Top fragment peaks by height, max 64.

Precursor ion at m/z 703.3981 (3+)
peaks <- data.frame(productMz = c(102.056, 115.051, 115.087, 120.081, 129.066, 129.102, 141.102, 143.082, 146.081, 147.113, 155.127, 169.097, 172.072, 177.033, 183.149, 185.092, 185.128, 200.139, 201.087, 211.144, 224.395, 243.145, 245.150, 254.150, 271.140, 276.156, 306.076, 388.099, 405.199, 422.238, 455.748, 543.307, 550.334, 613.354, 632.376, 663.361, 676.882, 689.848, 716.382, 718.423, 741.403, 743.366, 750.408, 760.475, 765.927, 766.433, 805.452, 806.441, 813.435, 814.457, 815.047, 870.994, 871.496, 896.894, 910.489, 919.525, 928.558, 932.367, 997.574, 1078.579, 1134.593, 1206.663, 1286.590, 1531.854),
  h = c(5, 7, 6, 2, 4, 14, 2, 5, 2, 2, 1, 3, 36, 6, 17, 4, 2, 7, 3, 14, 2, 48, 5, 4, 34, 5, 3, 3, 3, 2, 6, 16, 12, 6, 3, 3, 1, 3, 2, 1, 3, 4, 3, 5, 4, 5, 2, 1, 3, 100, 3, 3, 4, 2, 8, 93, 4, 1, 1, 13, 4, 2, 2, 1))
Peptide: [+43.0058]-AGVPLPPNLKPAPPPTIEEK (0.99)
Modifications: carbamylation on the N-terminus | Explained intensity: 80% | Backbone bonds with an ion: 14 of 19 | Taxon: Homo sapiens | Precursor neutral mass: 2107.172 Da | Order not fixed by the main ion series: P7-L9, P11-A12, P15-I17
Annotation: y1 147.113, y2 276.156, y3 405.199, y6 716.382, y7 813.435, y8 910.489, y8(2+) 455.748, y10 1078.579, y11 1206.663, y14(2+) 765.927, y15(2+) 814.457, y16(2+) 870.994, y17(2+) 919.525, y17(3+) 613.354, y19(2+) 997.574, b1 115.051, b2 172.072, b3 271.140, y1-H2O 129.102, y15-H2O(2+) 805.452, a3 243.145, internal-PA-CO 141.102, internal-PA 169.097, internal-PL-CO 183.149, internal-PL 211.144, internal-GVP 254.150, internal-LPPN 422.238, internal-PPNLK 550.334, internal-PLPPNL 632.376, imm E 102.056, y14(2+)+i 766.433, y16(2+)+i 871.496

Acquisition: In terms of species, the sample is from Homo sapiens. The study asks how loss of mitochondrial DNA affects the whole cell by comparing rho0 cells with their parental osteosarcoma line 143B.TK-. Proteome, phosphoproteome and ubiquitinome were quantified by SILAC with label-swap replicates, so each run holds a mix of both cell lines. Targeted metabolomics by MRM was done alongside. Experimental condition: material: cells; strain: 143B.TK- and its rho0 derivative (mixed); method: SILAC labelling, Q Exactive; silac mix: rho0 cells versus parental 143B.TK- cells. Proteins were subjected to digestion with trypsin. Fragmentation type: HCD.